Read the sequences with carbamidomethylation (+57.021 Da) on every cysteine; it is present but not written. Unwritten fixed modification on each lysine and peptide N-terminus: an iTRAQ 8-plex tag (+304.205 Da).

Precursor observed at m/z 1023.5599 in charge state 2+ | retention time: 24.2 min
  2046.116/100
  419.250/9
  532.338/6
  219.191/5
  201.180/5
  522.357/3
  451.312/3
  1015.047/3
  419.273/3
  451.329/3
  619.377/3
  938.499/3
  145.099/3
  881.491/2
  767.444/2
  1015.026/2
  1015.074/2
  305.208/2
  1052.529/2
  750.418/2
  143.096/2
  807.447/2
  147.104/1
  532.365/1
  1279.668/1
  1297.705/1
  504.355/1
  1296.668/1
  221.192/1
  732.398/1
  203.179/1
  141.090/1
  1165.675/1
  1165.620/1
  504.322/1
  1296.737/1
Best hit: NISMGMNLNNMAK, near certain
Modifications: only the fixed ones; Elemental formula: C71[13C]14H148N24[15N]2O25S3; Theoretical neutral mass: 2045.0681 Da; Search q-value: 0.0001; Protein match: DNA sliding clamp PCNA (Ahy_A06g026732, A0A445CLH1); Residues whose order the peaks leave open: N10-M11
What each peak is: y1 (451.312), y2 (522.357), y4 (767.444), y5 (881.491), y9 (1296.668), b1 (419.250), b2 (532.338), b3 (619.377), b4 (750.418), b5 (807.447), b6 (938.499), b7 (1052.529), b8 (1165.620), b9 (1279.668), b4-H2O (732.398), a2 (504.355), parent-NH3²⁺ (1015.026)

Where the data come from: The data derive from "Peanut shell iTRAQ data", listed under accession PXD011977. The sample analysed here came from Arachis hypogaea. Conditions of this sample: run type: fraction series; material: shell; extract: high-pH reversed-phase peptide fraction; itraq channels: mixed treatment conditions. Digestion enzyme: trypsin. Instrument of acquisition: TripleTOF 5600.